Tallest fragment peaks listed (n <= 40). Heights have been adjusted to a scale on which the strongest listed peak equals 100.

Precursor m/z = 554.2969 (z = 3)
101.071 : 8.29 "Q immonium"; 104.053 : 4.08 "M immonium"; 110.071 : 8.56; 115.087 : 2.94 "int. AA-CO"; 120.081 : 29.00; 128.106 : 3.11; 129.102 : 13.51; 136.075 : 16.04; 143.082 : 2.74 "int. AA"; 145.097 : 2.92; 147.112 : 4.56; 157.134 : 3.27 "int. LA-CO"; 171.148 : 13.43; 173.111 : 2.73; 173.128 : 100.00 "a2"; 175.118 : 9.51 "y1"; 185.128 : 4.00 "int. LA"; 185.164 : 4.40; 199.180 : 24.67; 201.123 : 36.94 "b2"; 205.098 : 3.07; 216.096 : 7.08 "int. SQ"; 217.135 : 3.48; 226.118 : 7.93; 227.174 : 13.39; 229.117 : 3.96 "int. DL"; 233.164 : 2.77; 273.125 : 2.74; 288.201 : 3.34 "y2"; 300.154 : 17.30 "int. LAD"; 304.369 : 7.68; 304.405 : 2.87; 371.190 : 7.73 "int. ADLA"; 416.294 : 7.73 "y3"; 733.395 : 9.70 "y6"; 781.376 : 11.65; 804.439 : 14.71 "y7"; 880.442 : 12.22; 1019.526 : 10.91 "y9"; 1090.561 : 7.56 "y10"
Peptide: SLADLAASQAAMDKLR
How sure: probable, 90%
PTMs: none | Theoretical neutral mass: 1659.8614 Da | Error: +4.5 ppm | Backbone bonds with an ion: 8 of 15 | From protein: Uncharacterized protein (PCOR1329_LOCUS30083, A0ABN9SJD3) | Measured neutral mass: 1659.869 Da | Order taken from the database: S1-L2, A3-A6, S8-Q9, A11-D13

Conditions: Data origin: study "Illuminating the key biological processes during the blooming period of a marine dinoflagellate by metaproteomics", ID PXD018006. The sample under study is from Prorocentrum donghaiense. Sample conditions: material: cells (field phytoplankton); setting: coastal sea, dinoflagellate bloom area; extract: tryptic peptides, high-pH reversed-phase fraction. Proteins were digested with trypsin. MS/MS on Q Exactive HF, fragmentation by HCD.